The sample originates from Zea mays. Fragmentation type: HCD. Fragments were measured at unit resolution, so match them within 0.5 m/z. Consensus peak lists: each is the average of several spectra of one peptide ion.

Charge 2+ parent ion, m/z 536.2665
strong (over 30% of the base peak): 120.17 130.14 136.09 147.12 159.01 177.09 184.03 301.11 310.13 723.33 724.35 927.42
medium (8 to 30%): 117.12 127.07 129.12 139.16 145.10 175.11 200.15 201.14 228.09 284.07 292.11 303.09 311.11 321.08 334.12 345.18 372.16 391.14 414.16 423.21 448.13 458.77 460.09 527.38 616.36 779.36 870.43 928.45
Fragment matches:
147.12 → y1 +K
310.13 → y2 +Y
423.21 → y3 +I
723.33 → y5 +WN
870.43 → y6 +F
927.42 → y7 +G
145.10 → b2 +GS
129.12 → y1-H2O
292.11 → y2-H2O
127.07 → b2-H2O
184.03 → b3-H2O
117.12 → a2
321.08 → a4
527.38 → precursor-H2O++
120.17 → Imm-F
136.09 → Imm-Y
159.01 → Imm-W
724.35 → y5 isotope
928.45 → y7 isotope
Best match: GSGFWNIYK
Confidence in the match: firm
Mods: none
Elemental formula: C52H70N12O13
Calculated mass: 1070.5185 Da
Share of listed intensity explained: 63%
Bond coverage: 6 of 8